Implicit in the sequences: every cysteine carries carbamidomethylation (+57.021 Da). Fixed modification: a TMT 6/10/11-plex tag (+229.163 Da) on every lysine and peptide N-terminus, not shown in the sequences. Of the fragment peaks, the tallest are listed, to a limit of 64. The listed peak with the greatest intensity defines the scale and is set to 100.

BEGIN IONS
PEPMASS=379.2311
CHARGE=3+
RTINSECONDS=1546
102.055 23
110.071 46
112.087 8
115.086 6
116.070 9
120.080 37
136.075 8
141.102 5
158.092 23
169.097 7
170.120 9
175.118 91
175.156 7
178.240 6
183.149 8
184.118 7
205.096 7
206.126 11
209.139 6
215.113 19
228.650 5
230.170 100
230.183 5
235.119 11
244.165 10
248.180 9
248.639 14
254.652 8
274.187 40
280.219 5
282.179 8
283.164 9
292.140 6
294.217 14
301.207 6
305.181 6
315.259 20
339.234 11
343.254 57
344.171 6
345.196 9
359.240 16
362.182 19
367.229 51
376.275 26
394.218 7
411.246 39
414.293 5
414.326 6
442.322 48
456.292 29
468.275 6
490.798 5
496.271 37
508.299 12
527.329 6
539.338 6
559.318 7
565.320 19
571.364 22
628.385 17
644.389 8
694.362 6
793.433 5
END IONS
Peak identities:
175.118 y1 +R
359.240 y3 +AL
456.292 y4 +P
228.650 y4^2
527.329 y5 +A
367.229 b1 +H
184.118 b1^2
496.271 b2 +E
248.639 b2^2
305.181 b3^2 +L
158.092 y1-NH3
339.234 a1
468.275 a2
282.179 LAP internal
102.055 imm(E)
110.071 imm(H)
112.087 imm(R-NH3)
230.170 intact tag
Top candidate: HELAPALR (99%)
Intensity explained: 44%
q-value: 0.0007
Organism: Felis catus
Observed mass: 1134.671 Da
Residues the ladder does not order: A6-L7

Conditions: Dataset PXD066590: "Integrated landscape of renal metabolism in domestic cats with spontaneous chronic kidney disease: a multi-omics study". Sample origin: Felis catus. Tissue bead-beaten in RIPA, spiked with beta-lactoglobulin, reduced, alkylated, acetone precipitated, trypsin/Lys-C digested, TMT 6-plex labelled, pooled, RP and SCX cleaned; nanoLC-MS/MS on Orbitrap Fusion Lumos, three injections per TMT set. The sample: material: kidney cortex. The peptides come from proteins digested with trypsin. These spectra were measured on Orbitrap Fusion Lumos.